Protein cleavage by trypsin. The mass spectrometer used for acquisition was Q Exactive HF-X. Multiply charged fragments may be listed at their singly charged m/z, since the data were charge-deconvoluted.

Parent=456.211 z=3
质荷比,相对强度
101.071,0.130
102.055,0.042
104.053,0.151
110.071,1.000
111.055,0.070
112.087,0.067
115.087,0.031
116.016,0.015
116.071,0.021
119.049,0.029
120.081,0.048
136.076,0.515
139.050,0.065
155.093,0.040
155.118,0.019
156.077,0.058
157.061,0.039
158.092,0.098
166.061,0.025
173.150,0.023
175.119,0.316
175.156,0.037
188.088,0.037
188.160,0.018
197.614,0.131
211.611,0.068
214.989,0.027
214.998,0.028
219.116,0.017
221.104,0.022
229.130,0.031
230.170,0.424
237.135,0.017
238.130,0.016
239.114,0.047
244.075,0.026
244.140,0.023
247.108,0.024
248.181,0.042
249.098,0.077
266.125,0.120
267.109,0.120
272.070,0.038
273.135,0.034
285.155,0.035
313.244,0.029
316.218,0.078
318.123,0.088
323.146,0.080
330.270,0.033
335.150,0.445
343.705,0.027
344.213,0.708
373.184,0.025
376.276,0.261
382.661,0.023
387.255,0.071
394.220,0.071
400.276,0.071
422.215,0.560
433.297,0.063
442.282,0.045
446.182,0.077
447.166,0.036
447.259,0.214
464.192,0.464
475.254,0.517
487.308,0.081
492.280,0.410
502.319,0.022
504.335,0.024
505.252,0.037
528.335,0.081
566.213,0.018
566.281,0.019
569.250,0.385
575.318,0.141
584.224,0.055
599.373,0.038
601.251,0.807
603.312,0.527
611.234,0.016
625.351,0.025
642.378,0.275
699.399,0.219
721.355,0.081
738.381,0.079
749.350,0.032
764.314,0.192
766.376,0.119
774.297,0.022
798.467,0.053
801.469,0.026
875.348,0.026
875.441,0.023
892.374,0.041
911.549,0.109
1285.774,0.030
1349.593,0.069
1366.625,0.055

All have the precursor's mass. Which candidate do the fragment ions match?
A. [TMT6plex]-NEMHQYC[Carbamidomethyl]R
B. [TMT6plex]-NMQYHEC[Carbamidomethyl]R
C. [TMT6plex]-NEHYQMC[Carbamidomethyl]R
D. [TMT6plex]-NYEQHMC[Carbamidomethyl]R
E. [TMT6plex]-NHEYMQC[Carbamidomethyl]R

Answer B: [TMT6plex]-NMQYHEC[Carbamidomethyl]R. Totals of matched b and y ions: 3 for A, 11 for B, 3 for C, 3 for D and 3 for E.

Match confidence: confident, 99%
Fragment assignments: Imm-Q 101.071 | Imm-E 102.055 | Imm-M 104.053 | Imm-H 110.071 | Imm-R-NH3 112.087 | Imm-Y 136.076 | y(1)-NH3 158.092 | y(1) 175.119 | tag ion 230.170 | int(HE-CO) 239.114 | int(HE-H2O) 249.098 | int(HE) 267.109 | a(1) 316.218 | y(2)-NH3 318.123 | y(2) 335.150 | b(1) 344.213 | y(5)^2 382.661 | y(3)-H2O 446.182 | y(3)-NH3 447.166 | a(2) 447.259 | y(3) 464.192 | b(2) 475.254 | a(3) 575.318 | y(4)-NH3 584.224 | y(4) 601.251 | b(3) 603.312 | a(4) 738.381 | b(4)-NH3 749.350 | y(5) 764.314 | b(4) 766.376 | y(6)-NH3 875.348 | y(6) 892.374 | parent 1366.625